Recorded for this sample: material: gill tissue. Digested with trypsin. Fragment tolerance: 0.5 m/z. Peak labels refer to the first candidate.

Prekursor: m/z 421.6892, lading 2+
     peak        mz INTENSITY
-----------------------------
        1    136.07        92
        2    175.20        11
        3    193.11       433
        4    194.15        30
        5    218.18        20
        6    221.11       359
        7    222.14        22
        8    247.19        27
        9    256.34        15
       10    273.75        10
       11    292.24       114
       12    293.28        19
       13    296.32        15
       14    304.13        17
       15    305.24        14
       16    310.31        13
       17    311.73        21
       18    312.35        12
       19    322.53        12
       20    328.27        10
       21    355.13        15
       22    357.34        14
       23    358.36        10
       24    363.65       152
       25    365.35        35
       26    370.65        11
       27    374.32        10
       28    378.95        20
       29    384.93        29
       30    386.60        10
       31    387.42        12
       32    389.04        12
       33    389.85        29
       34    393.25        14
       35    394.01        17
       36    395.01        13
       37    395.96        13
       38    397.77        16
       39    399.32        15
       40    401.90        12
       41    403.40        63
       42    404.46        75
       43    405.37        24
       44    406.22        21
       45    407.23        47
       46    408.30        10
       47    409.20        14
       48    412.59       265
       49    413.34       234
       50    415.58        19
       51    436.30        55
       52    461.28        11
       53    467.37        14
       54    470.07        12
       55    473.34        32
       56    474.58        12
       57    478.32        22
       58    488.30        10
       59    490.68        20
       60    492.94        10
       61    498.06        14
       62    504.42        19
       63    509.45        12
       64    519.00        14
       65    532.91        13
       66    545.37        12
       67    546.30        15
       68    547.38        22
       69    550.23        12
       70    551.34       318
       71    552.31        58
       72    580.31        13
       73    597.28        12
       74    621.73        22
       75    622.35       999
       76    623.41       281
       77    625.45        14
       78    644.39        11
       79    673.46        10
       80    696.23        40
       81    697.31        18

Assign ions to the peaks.
y3+ at 365.35 | y4+ at 436.30 | y5+ at 551.34 | y6+ at 622.35 | y6++ at 311.73 | b2+ at 221.11 | b3+ at 292.24 | b4+ at 407.23 | b5+ at 478.32 | b7+ at 696.23 | a2+ at 193.11 | prec-H2O++ at 412.59 | immonium Y at 136.07 | b4+ M+1 at 408.30 | y5+ M+1 at 552.31 | y6+ M+1 at 623.41 | b7+ M+1 at 697.31

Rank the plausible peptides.
1. GYADAM[+15.9949]AK (very high, 99%)